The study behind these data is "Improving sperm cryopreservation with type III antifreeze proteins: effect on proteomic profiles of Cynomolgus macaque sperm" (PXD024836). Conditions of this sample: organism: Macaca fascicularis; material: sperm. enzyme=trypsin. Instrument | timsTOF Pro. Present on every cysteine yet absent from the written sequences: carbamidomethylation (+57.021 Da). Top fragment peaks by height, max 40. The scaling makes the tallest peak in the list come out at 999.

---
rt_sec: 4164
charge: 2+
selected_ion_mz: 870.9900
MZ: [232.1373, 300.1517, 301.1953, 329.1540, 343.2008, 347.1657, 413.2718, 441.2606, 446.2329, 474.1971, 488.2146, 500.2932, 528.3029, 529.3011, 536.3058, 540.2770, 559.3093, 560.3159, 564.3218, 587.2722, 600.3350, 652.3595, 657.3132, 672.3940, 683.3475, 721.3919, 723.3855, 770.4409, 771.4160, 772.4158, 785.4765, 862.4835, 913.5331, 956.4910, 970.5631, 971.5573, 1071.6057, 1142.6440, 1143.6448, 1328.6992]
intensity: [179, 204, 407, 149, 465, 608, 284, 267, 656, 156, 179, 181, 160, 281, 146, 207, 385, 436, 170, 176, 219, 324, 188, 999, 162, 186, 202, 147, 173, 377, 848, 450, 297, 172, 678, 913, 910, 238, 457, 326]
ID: SVLLDAATGQLLLVDGR
Confidence in the match: 0.99
Competing matches: n/a
Calculated mass: 1739.9781 Da; Mass error: -7.3 ppm; Bonds covered: 13 of 16; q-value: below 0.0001; Measured neutral mass: 1739.965 Da; Stretches of unproven order: S1-L3, G16-R17
Peak annotations:
232.14  y2
347.17  y3
446.23  y4
559.31  y5
672.39  y6
785.48  y7
913.53  y8
970.56  y9
1071.61  y10
536.31  y10²⁺
1142.64  y11
1328.70  y13
721.39  y14²⁺
413.27  b4
528.30  b5
771.42  b8
956.49  b10
329.15  y3-H2O
652.36  b7-H2O
862.48  precursor-NH3²⁺
300.15  int LDA